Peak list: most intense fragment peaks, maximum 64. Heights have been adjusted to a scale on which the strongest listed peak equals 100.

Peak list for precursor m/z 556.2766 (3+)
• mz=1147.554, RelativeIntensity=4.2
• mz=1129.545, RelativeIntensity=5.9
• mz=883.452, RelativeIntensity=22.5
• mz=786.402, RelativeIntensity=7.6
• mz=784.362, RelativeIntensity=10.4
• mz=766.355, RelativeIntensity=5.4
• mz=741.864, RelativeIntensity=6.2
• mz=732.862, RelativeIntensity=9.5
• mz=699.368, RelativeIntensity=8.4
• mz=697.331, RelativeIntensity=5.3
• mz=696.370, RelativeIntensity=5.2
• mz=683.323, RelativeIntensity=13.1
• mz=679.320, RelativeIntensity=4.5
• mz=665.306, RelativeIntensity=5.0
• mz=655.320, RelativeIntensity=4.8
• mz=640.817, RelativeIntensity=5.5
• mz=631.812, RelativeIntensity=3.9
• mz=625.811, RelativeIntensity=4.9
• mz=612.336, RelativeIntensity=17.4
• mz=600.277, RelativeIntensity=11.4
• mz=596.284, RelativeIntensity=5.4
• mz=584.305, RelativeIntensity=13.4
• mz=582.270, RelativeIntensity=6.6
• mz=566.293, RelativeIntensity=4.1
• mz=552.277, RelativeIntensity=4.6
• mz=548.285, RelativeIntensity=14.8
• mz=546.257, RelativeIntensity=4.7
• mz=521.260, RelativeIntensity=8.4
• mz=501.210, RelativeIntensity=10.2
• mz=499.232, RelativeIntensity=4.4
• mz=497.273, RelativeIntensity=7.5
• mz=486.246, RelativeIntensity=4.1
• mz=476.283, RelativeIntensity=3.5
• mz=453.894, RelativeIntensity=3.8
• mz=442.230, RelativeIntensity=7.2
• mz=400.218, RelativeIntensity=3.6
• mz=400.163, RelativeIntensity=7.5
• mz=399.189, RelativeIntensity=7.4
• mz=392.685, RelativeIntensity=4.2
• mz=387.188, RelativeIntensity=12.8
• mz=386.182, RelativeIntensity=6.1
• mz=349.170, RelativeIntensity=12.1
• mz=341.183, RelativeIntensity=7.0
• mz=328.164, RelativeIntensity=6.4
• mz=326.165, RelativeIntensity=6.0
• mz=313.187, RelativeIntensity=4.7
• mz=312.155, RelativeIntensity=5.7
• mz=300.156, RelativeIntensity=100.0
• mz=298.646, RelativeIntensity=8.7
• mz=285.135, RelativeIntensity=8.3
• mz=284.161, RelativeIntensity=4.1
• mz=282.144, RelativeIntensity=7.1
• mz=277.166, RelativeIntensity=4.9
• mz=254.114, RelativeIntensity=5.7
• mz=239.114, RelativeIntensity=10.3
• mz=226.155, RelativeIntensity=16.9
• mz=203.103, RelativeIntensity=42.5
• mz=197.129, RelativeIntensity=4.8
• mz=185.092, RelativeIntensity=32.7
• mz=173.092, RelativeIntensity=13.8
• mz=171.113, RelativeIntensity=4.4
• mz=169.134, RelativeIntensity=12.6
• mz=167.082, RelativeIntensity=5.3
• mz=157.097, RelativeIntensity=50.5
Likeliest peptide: SPVDFHTPSSPKSPPS
Confidence in the match: almost certain, 99%
Chemical formula: C74H111N19O25 | Calculated mass: 1665.7999 Da | Error: +4.9 ppm | Matched intensity: 77% | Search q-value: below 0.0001 | Protein: Pro-neuregulin-1, membrane-bound isoform (Nrg1, Q6DR98) | Protein positions: 440-455 | Taxon: Mus musculus | Stretches of unproven order: S1-P2, H6-T7, P11-K12, P15-S16
Assigned peaks: 203.103 [y2 +PS] | 300.156 [y3 +P] | 387.188 [y4 +S] | 612.336 [y6 +PK] | 699.368 [y7 +S] | 786.402 [y8 +S] | 883.452 [y9 +P] | 442.230 [y9^2+] | 741.864 [y14^2+] | 185.092 [b2 +SP] | 284.161 [b3 +V] | 399.189 [b4 +D] | 546.257 [b5 +F] | 784.362 [b7 +HT] | 392.685 [b7^2+] | 640.817 [b12^2+] | 732.862 [b14^2+ +SP] | 282.144 [y3-H2O] | 497.273 [y5-H2O] | 341.183 [y7-H2O^2+] | 552.277 [y11-H2O^2+] | 625.811 [y12-H2O^2+] | 167.082 [b2-H2O] | 665.306 [b6-H2O] | 766.355 [b7-H2O] | 631.812 [b12-H2O^2+] | 157.097 [a2] | 169.134 [internal-PV-CO] | 197.129 [internal-PV] | 226.155 [internal-PK] | 239.114 [internal-HT] | 285.135 [internal-FH] | 312.155 [internal-PVD] | 313.187 [internal-SPK] | 386.182 [internal-FHT] | 400.163 [internal-DFH] | 400.218 [internal-SSPK] | 499.232 [internal-VDFH] | 501.210 [internal-DFHT] | 584.305 [internal-PSSPKS] | 596.284 [internal-PVDFH] | 697.331 [internal-PVDFHT]

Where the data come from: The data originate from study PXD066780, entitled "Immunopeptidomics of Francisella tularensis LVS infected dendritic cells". Protease digestion: not performed. Instrument for these spectra: Q Exactive.